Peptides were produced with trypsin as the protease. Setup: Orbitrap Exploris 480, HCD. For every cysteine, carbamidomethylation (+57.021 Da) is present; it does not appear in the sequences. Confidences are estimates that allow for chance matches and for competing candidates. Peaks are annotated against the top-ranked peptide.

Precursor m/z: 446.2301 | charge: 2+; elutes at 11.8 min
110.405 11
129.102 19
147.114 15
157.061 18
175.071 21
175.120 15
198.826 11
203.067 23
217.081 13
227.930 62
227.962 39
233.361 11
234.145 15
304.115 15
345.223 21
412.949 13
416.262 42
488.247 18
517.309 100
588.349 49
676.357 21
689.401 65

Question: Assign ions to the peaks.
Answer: 175.120: y1, 345.223: y3, 416.262: y4, 517.309: y5, 588.349: y6, 689.401: y7, 203.067: b2, 304.115: b3, 175.071: a2, 217.081: internal DT

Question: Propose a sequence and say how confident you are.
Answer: SDTATAAVR - near certain, 99%

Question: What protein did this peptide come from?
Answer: Ubiquitin-like modifier-activating enzyme 1 (GW7_11282, G5AZF9, Heterocephalus glaber), residues 533 to 541; the same sequence is also encoded elsewhere (other genes: 1).

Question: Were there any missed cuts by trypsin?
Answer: Missed cleavages: none.

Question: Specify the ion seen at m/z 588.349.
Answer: The peak at m/z 588.349 is y6: the last 6 residues (ATAAVR), charge 1+.

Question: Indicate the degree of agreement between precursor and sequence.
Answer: Error in ppm: -0.1 (calculated m/z 446.2302).